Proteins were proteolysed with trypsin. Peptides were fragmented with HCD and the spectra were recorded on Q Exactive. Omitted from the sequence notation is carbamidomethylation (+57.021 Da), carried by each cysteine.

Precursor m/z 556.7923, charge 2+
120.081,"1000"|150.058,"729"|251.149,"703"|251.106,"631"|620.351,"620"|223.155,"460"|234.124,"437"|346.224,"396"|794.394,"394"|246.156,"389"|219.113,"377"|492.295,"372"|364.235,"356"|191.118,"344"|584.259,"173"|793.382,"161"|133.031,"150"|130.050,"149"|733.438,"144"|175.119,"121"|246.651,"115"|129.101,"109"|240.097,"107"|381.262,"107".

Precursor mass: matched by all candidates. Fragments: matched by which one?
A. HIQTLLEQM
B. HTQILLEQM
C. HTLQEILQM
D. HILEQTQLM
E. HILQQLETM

Answer: E
Count of matched b and y ions: 2 for A, 1 for B, 1 for C, 3 for D and 8 for E.

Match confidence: 99%
Matched peaks:
y1 150.058
a2 223.155
b4++ 246.651
y2 251.106
b2 251.149
b3-H2O 346.224
b3 364.235
b4 492.295
b5 620.351
b6 733.438